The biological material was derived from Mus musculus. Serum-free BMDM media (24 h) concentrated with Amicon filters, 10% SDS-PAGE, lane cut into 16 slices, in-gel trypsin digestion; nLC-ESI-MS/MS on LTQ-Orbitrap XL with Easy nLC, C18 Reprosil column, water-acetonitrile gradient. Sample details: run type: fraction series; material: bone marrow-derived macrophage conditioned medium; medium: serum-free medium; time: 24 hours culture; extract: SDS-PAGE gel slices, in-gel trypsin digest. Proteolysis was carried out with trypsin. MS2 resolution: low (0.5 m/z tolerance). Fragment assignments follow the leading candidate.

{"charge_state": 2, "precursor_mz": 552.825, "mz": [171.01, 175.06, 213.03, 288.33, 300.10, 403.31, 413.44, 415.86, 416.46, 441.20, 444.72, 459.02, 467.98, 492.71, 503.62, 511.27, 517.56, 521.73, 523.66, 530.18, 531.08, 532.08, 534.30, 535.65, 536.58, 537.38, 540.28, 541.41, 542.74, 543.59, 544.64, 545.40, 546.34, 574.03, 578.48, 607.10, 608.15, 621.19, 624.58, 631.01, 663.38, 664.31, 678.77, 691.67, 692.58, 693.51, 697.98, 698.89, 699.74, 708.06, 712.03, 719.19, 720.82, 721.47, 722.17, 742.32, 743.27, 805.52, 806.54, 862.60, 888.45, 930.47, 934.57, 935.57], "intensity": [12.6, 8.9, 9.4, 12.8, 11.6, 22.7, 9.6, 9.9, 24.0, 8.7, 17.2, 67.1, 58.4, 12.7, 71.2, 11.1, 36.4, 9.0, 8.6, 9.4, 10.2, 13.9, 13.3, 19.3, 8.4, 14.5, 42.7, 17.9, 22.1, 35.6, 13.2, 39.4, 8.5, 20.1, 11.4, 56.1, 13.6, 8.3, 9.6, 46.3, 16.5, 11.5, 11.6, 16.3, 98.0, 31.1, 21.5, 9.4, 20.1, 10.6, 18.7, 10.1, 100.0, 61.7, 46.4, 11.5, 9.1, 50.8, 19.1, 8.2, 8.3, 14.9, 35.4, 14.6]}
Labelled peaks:
- y1, 175.06
- y2, 288.33
- y3, 416.46
- y4, 545.40
- y5, 692.58
- y6, 805.52
- y6++, 403.31
- y7, 934.57
- y7++, 467.98
- y8++, 503.62
- b3, 300.10
- b4, 413.44
- p-H2O++, 543.59
- y4 13C, 546.34
- y5 13C, 693.51
- y6 13C, 806.54
- y7 13C, 935.57
Best match: VAELFEKLR
Estimated confidence: secure, 99%
Alternatives: none close
Modifications: none; Formula: C51H85N13O14; Monoisotopic mass: 1103.6339 Da; Intensity explained: 37%; Bond coverage: 8 of 8; Neutral mass: 1103.635 Da